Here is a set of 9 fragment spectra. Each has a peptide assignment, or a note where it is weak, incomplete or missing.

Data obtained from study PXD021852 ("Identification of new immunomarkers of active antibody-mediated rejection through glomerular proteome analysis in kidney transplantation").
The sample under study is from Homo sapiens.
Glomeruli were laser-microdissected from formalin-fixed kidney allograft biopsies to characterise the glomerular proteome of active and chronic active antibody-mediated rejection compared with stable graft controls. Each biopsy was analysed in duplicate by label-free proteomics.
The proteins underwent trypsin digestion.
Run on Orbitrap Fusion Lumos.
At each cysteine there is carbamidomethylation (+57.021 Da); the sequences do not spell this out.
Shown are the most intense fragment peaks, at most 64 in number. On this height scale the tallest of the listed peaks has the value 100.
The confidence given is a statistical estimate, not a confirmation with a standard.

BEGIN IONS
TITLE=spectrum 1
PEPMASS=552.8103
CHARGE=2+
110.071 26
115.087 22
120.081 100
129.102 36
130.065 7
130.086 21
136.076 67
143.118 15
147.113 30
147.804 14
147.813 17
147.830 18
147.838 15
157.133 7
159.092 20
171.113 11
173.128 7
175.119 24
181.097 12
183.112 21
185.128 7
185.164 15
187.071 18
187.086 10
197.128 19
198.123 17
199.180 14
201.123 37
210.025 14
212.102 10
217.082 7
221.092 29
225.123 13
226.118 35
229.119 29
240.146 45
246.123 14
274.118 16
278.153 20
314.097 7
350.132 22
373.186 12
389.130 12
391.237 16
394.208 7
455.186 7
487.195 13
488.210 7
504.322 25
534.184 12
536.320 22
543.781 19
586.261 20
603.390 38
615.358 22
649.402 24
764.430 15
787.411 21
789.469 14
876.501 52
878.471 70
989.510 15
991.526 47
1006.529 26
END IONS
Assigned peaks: y7 = 876.501 | y8 = 991.526 | y5 = 603.390 | a2 = 201.123 | y1-H2O = 129.102 | y1 = 147.113 | b2 = 229.119 | y4 = 504.322 | y1-NH3 = 130.086 | immonium W = 159.092 | y2 = 278.153 | y3 = 391.237 | y6 = 789.469 | int. SWV = 373.186
First choice: LS(+27.99)SWVLLMK
Chance of being right: 0.85
Next best: none of these 0.15
Explained intensity: 28% | Backbone bonds with an ion: 8 of 8 | Species: Homo sapiens

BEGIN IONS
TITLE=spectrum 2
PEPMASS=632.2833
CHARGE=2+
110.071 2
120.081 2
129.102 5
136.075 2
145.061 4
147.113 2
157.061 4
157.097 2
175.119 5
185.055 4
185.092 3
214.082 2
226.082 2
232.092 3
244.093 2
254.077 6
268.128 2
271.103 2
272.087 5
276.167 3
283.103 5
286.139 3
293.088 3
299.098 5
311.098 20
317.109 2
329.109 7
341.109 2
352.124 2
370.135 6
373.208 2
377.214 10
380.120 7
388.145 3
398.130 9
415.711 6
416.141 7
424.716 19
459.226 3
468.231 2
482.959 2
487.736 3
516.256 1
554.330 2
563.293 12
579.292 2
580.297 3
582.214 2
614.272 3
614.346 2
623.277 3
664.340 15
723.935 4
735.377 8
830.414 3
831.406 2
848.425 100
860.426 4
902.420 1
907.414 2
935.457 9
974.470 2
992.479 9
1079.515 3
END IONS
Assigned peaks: y5 = 664.340 | y4 = 563.293 | y3 = 377.214 | y6 = 735.377 | y1 = 175.119 | b4-H2O = 299.098 | a2 = 145.061 | y2 = 276.167 | a3 = 232.092 | parent-H2O^2 = 623.277 | b4 = 317.109 | b7-H2O = 582.214
First choice: GDSGS(+27.99)PATWTTR
Chance of being right: 0.35
Next best: none of these 0.65

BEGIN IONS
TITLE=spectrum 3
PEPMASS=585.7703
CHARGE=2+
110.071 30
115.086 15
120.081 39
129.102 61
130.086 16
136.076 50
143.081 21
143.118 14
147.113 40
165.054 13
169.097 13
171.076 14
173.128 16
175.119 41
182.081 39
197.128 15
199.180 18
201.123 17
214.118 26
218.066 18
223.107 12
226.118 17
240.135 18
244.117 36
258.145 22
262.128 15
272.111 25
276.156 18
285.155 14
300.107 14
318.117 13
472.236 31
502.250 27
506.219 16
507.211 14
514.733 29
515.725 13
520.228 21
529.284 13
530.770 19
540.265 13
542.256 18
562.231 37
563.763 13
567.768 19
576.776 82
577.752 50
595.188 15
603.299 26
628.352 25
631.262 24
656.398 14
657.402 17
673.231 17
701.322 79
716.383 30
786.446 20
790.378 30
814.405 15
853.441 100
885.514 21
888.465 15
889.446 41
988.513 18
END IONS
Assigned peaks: no assignments
First choice: unassigned

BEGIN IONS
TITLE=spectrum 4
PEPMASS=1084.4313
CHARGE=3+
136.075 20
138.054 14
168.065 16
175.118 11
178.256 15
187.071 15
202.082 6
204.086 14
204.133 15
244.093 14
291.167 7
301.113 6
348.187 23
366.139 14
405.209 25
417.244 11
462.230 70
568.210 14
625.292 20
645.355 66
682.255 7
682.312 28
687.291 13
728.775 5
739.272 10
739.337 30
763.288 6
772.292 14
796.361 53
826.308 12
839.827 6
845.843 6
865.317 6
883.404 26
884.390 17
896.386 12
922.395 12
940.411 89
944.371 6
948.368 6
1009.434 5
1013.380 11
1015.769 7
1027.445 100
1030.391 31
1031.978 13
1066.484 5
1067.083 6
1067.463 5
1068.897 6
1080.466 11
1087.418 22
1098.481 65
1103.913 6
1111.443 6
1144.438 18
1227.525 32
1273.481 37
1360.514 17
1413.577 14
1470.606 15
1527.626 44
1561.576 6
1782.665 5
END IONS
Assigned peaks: y13 = 1027.445 | y12 = 940.411 | y6 = 462.230 | y14 = 1098.481 | y10 = 796.361 | y19 = 1527.626 | b16 = 1273.481 | y15 = 1227.525 | b13 = 1030.391 | y9 = 739.337 | y8 = 682.312 | y5 = 405.209 | y4 = 348.187 | b14 = 1087.418 | immonium Y = 136.075 | y7 = 625.292 | b15 = 1144.438 | b17 = 1360.514 | y18 = 1470.606 | int. GE = 187.071 | y2 = 204.133 | b7 = 568.210 | b20-H2O^2 = 772.292 | y17 = 1413.577 | int. GGE = 244.093 | b11 = 826.308 | y12-H2O = 922.395 | y14-H2O = 1080.466 | b10 = 739.272 | b9 = 682.255 | y3 = 291.167 | b24^2 = 948.368 | int. GGGE = 301.113 | y20^2 = 845.843 | b20 = 1561.576 | b3 = 202.082 | y27^2 = 1111.443 | b27-H2O^2 = 1103.913 | b12-H2O = 865.317 | y13-H2O = 1009.434 | b19-H2O^2 = 728.775
First choice: GGSGGS(+27.99)HGGGSGFGGESGGSYGGGEEASGSGGGYGGGSGK
Chance of being right: 0.70
Next best: GGS(+27.99)GGSHGGGSGFGGESGGSYGGGEEASGSGGGYGGGSGK 0.10; none of these 0.20

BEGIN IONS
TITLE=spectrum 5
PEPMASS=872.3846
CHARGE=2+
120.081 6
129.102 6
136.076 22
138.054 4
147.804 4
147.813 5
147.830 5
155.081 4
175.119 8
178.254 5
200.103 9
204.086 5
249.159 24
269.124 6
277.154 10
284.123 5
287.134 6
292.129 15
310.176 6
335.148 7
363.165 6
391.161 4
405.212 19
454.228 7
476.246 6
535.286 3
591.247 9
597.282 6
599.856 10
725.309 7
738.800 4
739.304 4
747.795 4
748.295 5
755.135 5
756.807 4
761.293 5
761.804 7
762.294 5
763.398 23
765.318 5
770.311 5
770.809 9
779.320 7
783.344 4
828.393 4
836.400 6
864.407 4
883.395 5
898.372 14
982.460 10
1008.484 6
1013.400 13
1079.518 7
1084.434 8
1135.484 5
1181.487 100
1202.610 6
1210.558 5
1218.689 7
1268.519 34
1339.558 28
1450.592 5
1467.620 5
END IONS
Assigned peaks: y10 = 1181.487 | y11 = 1268.519 | y12 = 1339.558 | a2 = 249.159 | immonium Y = 136.076 | b3 = 405.212 | int. YQ = 292.129 | y7 = 898.372 | y8 = 1013.400 | b2 = 277.154 | int. QA = 200.103 | y10^2 = 591.247 | y1 = 175.119 | y9 = 1084.434 | y2 = 335.148 | y13-H2O^2 = 725.309 | int. YQA = 363.165 | int. QAS-H2O = 269.124 | y4 = 597.282 | b4 = 476.246 | int. QAS = 287.134 | y13-NH3 = 1450.592 | y13 = 1467.620 | int. PAD = 284.123 | y6 = 783.344 | b8-H2O = 828.393
First choice: LYQASPADS(+27.99)GEYVCR
Chance of being right: 0.90
Explained intensity: 62% | Backbone bonds with an ion: 11 of 14 | Species: Homo sapiens

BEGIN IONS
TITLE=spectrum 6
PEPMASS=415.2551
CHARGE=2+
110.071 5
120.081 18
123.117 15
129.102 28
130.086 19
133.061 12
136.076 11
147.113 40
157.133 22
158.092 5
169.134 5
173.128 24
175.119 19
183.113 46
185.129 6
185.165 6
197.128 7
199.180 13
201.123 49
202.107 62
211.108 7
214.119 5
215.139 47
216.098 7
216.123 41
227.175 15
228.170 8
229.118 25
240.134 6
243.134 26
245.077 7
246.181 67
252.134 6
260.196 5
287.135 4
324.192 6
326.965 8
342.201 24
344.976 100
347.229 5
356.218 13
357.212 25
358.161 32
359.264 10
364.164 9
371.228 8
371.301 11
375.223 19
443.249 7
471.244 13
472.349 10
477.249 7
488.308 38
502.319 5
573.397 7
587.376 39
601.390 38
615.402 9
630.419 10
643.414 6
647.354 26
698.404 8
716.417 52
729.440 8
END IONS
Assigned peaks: y2 = 246.181 | y6 = 716.417 | y1 = 147.113 | y4 = 488.308 | int. LDE = 358.161 | y1-H2O = 129.102 | b3 = 342.201 | y1-NH3 = 130.086 | b2 = 227.175 | a2 = 199.180 | b4 = 471.244 | y3 = 359.264 | y6-H2O = 698.404 | y2-H2O = 228.170 | a4 = 443.249 | b3-H2O = 324.192
First choice: ILDELVK
Chance of being right: 0.40
Next best: DIILT(+27.99)VK 0.25; DLLLT(+27.99)VK 0.25; LEDLIVK 0.10

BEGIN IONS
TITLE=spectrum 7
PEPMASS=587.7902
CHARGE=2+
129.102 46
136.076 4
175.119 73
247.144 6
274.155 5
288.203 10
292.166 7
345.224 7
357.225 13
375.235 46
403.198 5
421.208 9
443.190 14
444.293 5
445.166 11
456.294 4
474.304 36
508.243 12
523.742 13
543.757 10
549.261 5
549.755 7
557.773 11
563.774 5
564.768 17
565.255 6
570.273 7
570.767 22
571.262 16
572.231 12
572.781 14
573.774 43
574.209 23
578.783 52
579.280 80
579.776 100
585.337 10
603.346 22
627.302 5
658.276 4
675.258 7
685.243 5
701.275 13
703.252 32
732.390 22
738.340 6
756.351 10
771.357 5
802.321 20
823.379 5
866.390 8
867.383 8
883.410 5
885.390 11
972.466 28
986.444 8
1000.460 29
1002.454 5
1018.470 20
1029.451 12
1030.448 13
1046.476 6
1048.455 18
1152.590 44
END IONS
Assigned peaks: parent-NH3^2 = 579.280 | y1 = 175.119 | parent-H2O^2 = 578.783 | y3 = 375.235 | y4 = 474.304 | b8 = 1000.460 | a8 = 972.466 | y5 = 603.346 | y6 = 732.390 | b3 = 443.190 | y3-H2O = 357.225 | b5 = 701.275 | y8-NH3 iso1 = 1030.448 | y8^2 = 523.742 | b4 = 572.231 | y8-NH3 = 1029.451 | y2 = 288.203 | y5-H2O = 585.337 | y7-NH3 = 866.390 | b2 = 292.166 | y8 = 1046.476 | y7 = 883.410 | b2-H2O = 274.155 | y4-H2O = 456.294 | immonium Y = 136.076
First choice: KYEEEVSLR + a sodium ion in place of a proton (+21.982 Da) (site open)
Chance of being right: 0.90

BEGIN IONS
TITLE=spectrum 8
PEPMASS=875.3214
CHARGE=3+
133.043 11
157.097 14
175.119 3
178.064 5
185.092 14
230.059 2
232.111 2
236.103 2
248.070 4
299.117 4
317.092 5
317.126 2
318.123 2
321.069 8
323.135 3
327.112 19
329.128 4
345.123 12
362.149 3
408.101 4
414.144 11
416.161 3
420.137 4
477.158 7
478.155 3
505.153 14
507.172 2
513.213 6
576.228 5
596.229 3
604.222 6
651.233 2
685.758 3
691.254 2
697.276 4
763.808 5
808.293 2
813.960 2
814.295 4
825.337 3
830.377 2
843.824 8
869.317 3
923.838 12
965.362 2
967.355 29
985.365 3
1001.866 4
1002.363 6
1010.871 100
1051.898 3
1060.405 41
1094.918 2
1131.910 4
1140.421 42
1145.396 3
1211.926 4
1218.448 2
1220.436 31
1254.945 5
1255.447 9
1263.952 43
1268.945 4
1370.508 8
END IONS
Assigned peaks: y15^2 = 1010.871 | y19^2 = 1263.952 | y17^2 = 1140.421 | y16^2 = 1060.405 | y18^2 = 1220.436 | y14^2 = 967.355 | b3-H2O = 327.112 | b2 = 185.092 | b4 = 505.153 | a2 = 157.097 | y13^2 = 923.838 | b3 = 345.123 | immonium C(cam) = 133.043 | y9-H2O = 1255.447 | int. CC = 321.069 | y10 = 1370.508 | y12^2 = 843.824 | a4 = 477.158 | b5 = 604.222 | y15-NH3^2 = 1002.363 | y19-H2O^2 = 1254.945 | a5 = 576.228 | y11^2 = 763.808 | int. SC = 248.070 | y18^3 iso1 = 814.295 | y17-NH3^2 = 1131.910 | y5 = 697.276 | int. CCV = 420.137 | int. SCC = 408.101 | y15-H2O^2 = 1001.866 | y18-NH3^2 = 1211.926 | y8 = 1145.396 | y1 = 175.119 | parent-H2O^3 = 869.317 | y10^2 = 685.758 | y7 = 985.365 | y4 = 596.229 | y16-NH3^2 = 1051.898 | y3-NH3 = 478.155 | y6 = 825.337 | a3 = 317.126 | y18^3 = 813.960 | int. SCCV = 507.172 | b6 = 691.254 | int. SC-H2O = 230.059 | y2-NH3 = 318.123
First choice: PSCCVSSCCRPQCCQTTCCR
Chance of being right: 0.99
Explained intensity: 89% | Backbone bonds with an ion: 16 of 19 | Species: Homo sapiens

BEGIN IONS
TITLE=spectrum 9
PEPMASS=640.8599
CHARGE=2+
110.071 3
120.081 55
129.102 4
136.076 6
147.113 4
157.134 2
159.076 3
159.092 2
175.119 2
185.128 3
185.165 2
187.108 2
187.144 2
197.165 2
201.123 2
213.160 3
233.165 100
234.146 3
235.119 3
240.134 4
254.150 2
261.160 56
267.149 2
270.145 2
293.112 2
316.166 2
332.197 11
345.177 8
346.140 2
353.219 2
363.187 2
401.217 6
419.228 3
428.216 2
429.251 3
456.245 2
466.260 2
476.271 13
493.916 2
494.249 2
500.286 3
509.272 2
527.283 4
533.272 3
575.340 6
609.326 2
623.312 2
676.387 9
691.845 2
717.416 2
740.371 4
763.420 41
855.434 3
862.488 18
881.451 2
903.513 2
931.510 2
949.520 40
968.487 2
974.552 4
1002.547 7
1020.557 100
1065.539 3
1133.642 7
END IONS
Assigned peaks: y10 = 1020.557 | a2 = 233.165 | b2 = 261.160 | immonium F = 120.081 | y7 = 763.420 | y9 = 949.520 | y8 = 862.488 | y4 = 476.271 | b3 = 332.197 | y6 = 676.387 | y3-H2O = 345.177 | y10-H2O = 1002.547 | y11 = 1133.642 | b4-H2O = 401.217 | y5 = 575.340 | y1 = 147.113 | y1-H2O = 129.102 | b4 = 419.228 | int. AS = 159.076 | y2 = 234.146 | int. VL = 213.160 | b5-H2O = 500.286 | int. LA = 185.128 | int. TV = 201.123 | y3 = 363.187 | int. VL-CO = 185.165 | int. LA-CO = 157.134 | y9-H2O^2 = 466.260 | y9-H2O = 931.510 | int. SV = 187.108
First choice: FLASVSTVLT(+27.99)SK
Chance of being right: 0.75
Next best: FLASVSTVLTS(+27.99)K 0.10
Species: Homo sapiens